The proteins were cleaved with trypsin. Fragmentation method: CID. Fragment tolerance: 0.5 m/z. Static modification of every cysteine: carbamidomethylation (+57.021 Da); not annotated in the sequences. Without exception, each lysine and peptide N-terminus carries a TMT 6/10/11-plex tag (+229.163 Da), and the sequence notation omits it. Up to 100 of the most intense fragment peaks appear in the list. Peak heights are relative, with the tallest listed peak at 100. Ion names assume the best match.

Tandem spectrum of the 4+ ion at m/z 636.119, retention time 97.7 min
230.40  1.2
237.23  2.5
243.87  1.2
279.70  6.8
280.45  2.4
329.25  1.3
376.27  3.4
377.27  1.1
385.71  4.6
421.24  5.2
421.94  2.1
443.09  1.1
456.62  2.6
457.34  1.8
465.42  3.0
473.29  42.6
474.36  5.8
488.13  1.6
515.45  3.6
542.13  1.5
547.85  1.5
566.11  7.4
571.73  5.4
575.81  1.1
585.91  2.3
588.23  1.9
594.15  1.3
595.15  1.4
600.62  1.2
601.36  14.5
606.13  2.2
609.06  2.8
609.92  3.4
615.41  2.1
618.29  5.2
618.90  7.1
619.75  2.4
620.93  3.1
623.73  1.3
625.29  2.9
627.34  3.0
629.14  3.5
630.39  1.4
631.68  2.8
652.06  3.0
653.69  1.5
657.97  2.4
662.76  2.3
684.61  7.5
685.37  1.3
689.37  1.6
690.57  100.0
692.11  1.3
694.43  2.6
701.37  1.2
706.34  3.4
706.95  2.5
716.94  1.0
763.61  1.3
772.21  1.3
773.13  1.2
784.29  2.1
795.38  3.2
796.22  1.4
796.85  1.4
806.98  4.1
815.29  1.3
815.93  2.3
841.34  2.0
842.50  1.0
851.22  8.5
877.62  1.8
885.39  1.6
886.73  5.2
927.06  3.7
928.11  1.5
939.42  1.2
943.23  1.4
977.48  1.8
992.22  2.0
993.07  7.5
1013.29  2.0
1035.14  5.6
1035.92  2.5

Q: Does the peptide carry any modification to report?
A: Yes, this peptide has dioxidation on W8.

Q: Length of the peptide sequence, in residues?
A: Peptide length = 19 residues.

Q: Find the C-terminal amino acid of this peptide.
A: Lysine (K)

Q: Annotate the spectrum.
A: 376.27 = y(1) +K, 473.29 = y(2) +P, 851.22 = y(13)(2+), 886.73 = y(14)(2+) +A, 927.06 = b(15)(2+), 1035.14 = b(17)(2+) +TD, 690.57 = b(17)(3+), 377.27 = y(1) 13C, 474.36 = y(2) 13C

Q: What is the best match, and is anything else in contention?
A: RGDVLAAW(diox)SGIRPLVTDPK
Estimated probability: 90%